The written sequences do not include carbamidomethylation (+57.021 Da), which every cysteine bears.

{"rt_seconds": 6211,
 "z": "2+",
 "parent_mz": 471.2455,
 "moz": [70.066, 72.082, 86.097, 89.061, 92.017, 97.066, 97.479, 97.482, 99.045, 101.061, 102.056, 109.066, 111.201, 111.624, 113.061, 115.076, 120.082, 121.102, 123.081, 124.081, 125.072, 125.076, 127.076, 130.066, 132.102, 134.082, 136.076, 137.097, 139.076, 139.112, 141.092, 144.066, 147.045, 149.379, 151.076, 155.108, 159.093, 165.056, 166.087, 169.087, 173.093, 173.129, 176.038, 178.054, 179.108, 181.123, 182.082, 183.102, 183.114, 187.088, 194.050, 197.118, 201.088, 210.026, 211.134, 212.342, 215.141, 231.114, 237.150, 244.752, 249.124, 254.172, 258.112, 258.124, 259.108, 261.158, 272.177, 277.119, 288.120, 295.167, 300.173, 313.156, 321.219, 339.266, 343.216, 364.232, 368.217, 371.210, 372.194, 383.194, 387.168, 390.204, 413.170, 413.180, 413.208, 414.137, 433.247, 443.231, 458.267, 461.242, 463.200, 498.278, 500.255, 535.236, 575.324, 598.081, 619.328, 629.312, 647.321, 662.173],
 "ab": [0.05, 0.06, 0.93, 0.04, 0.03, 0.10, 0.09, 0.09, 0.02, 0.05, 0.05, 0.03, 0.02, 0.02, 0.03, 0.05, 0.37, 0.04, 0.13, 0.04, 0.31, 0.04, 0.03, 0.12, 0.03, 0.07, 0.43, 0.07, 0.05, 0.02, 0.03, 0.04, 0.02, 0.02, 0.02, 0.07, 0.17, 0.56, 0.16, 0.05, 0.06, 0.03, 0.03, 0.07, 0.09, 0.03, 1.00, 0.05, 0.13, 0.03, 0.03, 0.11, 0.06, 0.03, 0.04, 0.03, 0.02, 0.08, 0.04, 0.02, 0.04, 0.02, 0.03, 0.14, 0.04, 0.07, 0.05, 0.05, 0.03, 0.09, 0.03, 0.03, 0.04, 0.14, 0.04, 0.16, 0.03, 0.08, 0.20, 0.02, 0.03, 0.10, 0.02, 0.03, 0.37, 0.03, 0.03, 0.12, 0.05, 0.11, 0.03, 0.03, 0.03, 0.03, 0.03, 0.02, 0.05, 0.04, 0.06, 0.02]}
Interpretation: EFLAWLY
Match probability: 0.95
Modifications: none
Formula: C49H64N8O11
Calculated monoisotopic mass: 940.4695 Da
Intensity explained: 46%
Cleavages seen: 5 of 6
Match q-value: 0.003
Fragment ions: L/I immonium at 86.097, a1 at 102.056, F immonium at 120.082, Y immonium at 136.076, W immonium at 159.093, y1 at 182.082, a2 at 249.124, int. AW at 258.124, b2-18 at 259.108, int. WL-28 at 272.177, b2 at 277.119, y2 at 295.167, int. WL at 300.173, int. LAW at 371.210, b3-18 at 372.194, b3 at 390.204, a4 at 433.247, b4-18 at 443.231, b4 at 461.242, a5 at 619.328, b5-18 at 629.312, b5 at 647.321

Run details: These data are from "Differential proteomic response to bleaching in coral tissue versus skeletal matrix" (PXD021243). Inner skeleton pieces sonicated in urea/bicarbonate, reduced with TCEP, alkylated with iodoacetamide, trypsin digested, desalted on spin columns; label-free nanoLC-MS/MS on a fused silica capillary column with Q Exactive Plus. Sample conditions: organism: Montipora capitata; material: skeletal matrix; treatment: non-bleached. Peptides were generated by digestion with trypsin. The method of fragmentation was HCD.